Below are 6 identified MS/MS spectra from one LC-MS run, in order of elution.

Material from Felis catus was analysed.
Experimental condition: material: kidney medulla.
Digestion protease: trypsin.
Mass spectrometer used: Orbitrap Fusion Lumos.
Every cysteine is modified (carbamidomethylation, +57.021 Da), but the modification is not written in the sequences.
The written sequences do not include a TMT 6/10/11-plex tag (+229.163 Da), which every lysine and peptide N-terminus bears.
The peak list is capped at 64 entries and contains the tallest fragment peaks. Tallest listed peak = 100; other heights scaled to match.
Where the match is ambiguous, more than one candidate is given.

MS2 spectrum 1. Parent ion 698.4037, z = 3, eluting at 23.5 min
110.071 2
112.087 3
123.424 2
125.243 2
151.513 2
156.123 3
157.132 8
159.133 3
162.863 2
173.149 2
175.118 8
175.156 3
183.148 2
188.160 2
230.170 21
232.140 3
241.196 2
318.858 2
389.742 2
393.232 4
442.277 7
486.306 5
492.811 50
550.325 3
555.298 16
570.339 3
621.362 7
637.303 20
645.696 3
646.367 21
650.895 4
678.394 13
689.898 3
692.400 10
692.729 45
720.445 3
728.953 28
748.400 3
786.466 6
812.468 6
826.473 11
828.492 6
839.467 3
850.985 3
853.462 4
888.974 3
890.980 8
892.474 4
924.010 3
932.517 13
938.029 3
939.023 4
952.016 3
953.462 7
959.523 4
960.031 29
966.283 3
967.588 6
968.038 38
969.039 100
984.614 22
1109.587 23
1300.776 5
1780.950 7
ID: YEDKDGKQPIGR
Reliability: 0.99
Modifications: only the fixed ones
Explained intensity: 46%
What each peak is: 112.087 (immonium R-NH3) | 175.118 (y1) | 230.170 (cleaved tag) | 232.140 (y2) | 393.232 (b1) | 442.277 (y4) | 486.306 (y9+++) | 492.811 (y7++) | 550.325 (y8++) | 555.298 (b5++) | 570.339 (y5) | 637.303 (b3) | 692.400 (precursor-H2O+++) | 692.729 (precursor-NH3+++) | 720.445 (y9-NH3++) | 728.953 (y9++) | 786.466 (y10++) | 826.473 (b8++) | 850.985 (y11++) | 967.588 (y7-NH3) | 984.614 (y7) | 1109.587 (b5)

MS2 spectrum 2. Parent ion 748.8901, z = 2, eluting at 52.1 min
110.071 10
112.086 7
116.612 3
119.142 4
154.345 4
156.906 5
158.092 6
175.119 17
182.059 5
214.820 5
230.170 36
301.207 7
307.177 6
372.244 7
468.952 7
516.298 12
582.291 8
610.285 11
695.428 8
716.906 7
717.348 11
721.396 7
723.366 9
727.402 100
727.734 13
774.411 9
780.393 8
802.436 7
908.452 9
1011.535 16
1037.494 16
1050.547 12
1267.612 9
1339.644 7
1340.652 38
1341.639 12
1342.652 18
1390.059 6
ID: GCYIGQELTAR
Reliability: 0.99
Modifications: only the fixed ones
Explained intensity: 31%
What each peak is: 112.086 (immonium R-NH3) | 158.092 (y1-NH3) | 175.119 (y1) | 230.170 (cleaved tag) | 582.291 (a3) | 610.285 (b3) | 723.366 (b4) | 774.411 (y7) | 780.393 (b5) | 908.452 (b6) | 1037.494 (b7) | 1050.547 (y9)

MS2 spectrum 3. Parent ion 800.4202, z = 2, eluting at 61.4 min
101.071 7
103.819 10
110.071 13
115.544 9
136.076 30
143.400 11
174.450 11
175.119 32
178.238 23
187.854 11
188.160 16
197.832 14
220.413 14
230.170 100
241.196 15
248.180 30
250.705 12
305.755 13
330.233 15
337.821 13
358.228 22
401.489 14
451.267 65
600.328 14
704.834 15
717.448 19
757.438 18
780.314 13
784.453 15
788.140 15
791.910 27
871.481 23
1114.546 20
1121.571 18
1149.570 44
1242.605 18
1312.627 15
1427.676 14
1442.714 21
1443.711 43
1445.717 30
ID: QQNLASYDYIR
Reliability: 0.99
Modifications: only the fixed ones
Explained intensity: 53%
What each peak is: 101.071 (immonium Q) | 136.076 (immonium Y) | 175.119 (y1) | 230.170 (cleaved tag) | 330.233 (a1) | 358.228 (b1) | 451.267 (y3) | 600.328 (b3) | 784.453 (b5) | 791.910 (precursor-NH3++) | 871.481 (b6) | 1114.546 (y9) | 1121.571 (a8) | 1149.570 (b8) | 1242.605 (y10) | 1312.627 (b9)

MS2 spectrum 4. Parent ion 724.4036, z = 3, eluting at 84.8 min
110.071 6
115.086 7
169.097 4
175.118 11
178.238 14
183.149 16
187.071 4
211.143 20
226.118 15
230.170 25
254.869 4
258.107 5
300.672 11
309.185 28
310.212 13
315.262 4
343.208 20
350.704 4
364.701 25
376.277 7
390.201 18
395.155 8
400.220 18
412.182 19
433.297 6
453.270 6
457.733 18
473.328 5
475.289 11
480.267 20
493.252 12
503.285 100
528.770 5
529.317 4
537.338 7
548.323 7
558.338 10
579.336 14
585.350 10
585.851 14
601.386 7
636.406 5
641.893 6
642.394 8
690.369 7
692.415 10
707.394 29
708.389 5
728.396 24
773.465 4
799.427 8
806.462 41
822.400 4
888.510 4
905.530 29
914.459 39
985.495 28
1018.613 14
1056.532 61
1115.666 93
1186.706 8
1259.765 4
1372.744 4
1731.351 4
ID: CLPQADAAPLVVQVHPAR
Reliability: 0.99
Modifications: only the fixed ones
Explained intensity: 73%
What each peak is: 110.071 (immonium H) | 169.097 (internal AP) | 175.118 (y1) | 183.149 (internal LP-CO) | 187.071 (internal AD) | 211.143 (internal LP) | 226.118 (internal PQ) | 230.170 (cleaved tag) | 258.107 (internal ADA) | 310.212 (internal PLV) | 343.208 (y3) | 390.201 (b1) | 412.182 (internal PQAD) | 453.270 (y8++) | 475.289 (a2) | 480.267 (y4) | 503.285 (b2) | 537.338 (internal PLVVQ) | 558.338 (y10++) | 579.336 (y5) | 636.406 (internal PLVVQV) | 690.369 (y6-NH3) | 707.394 (y6) | 728.396 (b4) | 799.427 (b5) | 806.462 (y7) | 888.510 (y8-NH3) | 905.530 (y8) | 914.459 (b6) | 985.495 (b7) | 1018.613 (y9) | 1056.532 (b8) | 1115.666 (y10) | 1186.706 (y11)

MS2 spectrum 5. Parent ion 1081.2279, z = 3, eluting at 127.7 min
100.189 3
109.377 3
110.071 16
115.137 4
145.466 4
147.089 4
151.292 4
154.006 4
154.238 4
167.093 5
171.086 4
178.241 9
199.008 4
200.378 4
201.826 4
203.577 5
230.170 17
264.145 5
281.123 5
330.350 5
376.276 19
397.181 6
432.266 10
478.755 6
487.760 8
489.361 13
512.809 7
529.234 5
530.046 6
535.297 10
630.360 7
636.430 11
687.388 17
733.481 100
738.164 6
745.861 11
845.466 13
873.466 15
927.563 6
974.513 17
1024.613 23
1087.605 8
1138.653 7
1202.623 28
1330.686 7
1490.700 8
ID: TTPTGWTLDQCIQTGVDNPGHPFIK
Reliability: 0.99
Modifications: only the fixed ones
Explained intensity: 71%
What each peak is: 110.071 (immonium H) | 230.170 (cleaved tag) | 376.276 (y1) | 432.266 (b2) | 489.361 (y2) | 512.809 (y7++) | 630.360 (b4) | 636.430 (y3) | 687.388 (b5) | 733.481 (y4) | 845.466 (a6) | 873.466 (b6) | 927.563 (y6) | 974.513 (b7) | 1024.613 (y7) | 1087.605 (b8) | 1138.653 (y8) | 1202.623 (b9) | 1330.686 (b10) | 1490.700 (b11)

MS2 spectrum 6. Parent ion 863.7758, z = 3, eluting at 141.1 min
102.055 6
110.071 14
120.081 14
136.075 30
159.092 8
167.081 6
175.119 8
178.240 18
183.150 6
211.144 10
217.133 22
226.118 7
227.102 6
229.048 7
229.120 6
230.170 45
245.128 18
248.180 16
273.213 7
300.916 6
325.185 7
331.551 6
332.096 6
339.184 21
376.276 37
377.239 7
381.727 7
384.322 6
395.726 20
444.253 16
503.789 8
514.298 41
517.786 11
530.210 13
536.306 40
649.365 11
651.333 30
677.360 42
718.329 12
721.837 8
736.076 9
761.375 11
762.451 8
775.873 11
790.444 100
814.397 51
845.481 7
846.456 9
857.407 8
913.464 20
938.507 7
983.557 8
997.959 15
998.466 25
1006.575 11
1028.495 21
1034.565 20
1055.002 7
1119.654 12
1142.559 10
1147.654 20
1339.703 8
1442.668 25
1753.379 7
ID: FHYLPFLPSTEDVYDCK
Reliability: 0.99
Modifications: only the fixed ones
Explained intensity: 72%
What each peak is: 102.055 (immonium E) | 110.071 (immonium H) | 120.081 (immonium F) | 136.075 (immonium Y) | 183.150 (internal LP-CO) | 211.144 (internal LP) | 217.133 (internal PF-CO) | 230.170 (cleaved tag) | 245.128 (internal PF) | 339.184 (b3++) | 376.276 (y1) | 377.239 (b1) | 395.726 (b4++) | 444.253 (b5++) | 514.298 (b2) | 517.786 (b6++) | 530.210 (internal PSTED) | 536.306 (y2) | 649.365 (a3) | 651.333 (y3) | 677.360 (b3) | 721.837 (y10++) | 762.451 (a4) | 790.444 (b4) | 814.397 (y4) | 913.464 (y5) | 1006.575 (a6) | 1028.495 (y6) | 1034.565 (b6) | 1119.654 (a7) | 1147.654 (b7) | 1442.668 (y10)